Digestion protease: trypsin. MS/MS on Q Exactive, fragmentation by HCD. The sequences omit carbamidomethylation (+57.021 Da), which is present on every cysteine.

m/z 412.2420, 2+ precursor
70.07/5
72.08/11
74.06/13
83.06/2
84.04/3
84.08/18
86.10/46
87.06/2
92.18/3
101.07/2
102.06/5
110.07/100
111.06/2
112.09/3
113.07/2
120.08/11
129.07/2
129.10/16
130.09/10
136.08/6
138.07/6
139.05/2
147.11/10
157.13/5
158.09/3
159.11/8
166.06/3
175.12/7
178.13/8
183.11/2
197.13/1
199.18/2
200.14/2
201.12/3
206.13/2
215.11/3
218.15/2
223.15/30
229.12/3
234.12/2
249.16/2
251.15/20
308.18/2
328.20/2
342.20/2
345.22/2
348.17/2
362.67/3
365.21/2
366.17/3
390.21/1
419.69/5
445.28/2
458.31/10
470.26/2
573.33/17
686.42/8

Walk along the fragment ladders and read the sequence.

Neutral mass 822.469 Da (precursor m/z 412.2420, 2+).

Starting from water plus a proton (19.018), the y series reads from the C-terminus:
y1 175.12: +156.10 = R
y3 345.22: +170.10 = possibly A + V, or G + L/I
y4 458.31: +113.09 = L/I
y5 573.33: +115.02 = D
y6 686.42: +113.09 = L/I
Step from the final y ion to the whole peptide (MH+): 137.06 = H

b ladder from the N-terminus, baseline proton = 1.007:
b2 251.15: +250.14 = possibly H + L/I
b3 366.17: +115.02 = D

From these steps alone: HLDL[gap 170.10]R. L is written for L/I.

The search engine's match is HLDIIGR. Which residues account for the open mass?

170.10 Da is IG, whose residues add up to 170.106.
Its calculated mass is 822.471 Da, and the precursor gives 822.469.

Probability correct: 0.99
Peaks accounted for:
  175.12 y(1) +R
  345.22 y(3) +IG
  458.31 y(4) +I
  573.33 y(5) +D
  686.42 y(6) +L
  251.15 b(2) +HL
  366.17 b(3) +D
  158.09 y(1)-NH3
  215.11 y(2)-NH3
  328.20 y(3)-NH3
  348.17 b(3)-H2O
  223.15 a(2)
  201.12 internal LD-CO
  229.12 internal LD
  342.20 internal LDI
  86.10 immonium L/I
  110.07 immonium H
  112.09 immonium R-NH3